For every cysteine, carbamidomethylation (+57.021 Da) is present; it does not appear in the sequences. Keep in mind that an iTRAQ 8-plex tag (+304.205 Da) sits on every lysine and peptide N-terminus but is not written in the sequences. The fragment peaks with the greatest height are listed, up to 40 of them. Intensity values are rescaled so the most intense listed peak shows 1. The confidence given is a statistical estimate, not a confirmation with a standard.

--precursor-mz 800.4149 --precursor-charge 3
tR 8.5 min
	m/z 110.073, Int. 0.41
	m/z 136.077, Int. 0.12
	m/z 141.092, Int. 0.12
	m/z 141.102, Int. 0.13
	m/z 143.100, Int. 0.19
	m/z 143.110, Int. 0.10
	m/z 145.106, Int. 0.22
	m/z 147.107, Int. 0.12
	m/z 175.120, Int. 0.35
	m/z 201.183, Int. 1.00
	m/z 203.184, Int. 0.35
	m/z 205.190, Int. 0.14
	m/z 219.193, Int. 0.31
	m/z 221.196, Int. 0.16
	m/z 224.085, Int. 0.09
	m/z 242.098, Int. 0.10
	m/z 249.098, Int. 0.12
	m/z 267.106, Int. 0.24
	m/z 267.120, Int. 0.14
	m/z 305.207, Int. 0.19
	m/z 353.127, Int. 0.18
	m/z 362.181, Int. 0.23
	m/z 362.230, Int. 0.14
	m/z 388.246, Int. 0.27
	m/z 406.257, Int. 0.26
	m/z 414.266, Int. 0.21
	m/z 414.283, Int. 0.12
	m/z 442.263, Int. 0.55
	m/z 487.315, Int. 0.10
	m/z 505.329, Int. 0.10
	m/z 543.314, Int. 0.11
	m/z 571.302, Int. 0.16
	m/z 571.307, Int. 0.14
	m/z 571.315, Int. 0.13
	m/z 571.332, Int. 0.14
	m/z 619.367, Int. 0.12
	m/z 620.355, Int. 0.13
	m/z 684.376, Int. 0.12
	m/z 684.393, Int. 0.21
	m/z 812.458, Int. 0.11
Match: HELQANCYEEVKDR
Certainty: 0.90
Molecular formula: C88[13C]14H163N29[15N]2O33S; Mass error: +2.8 ppm; Source protein: Cofilin-1 (Cfl1, P45592); Protein's organism: Rattus norvegicus; Residues whose order the peaks leave open: A5-D13
Peaks accounted for:
m/z 110.07: imm H
m/z 136.08: imm Y
m/z 175.12: y1
m/z 414.28: a1
m/z 442.26: b1
m/z 543.31: a2
m/z 571.32: b2
m/z 684.39: b3
m/z 812.46: b4

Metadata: Sample source (organism): Rattus norvegicus. The sample: strain: Sprague-Dawley; material: whole brain tissue; time: 24 h after surgery; mixed groups: cecal ligation and puncture sepsis and sham surgery. The protease here was trypsin. What were the spectra measured on? TripleTOF 5600.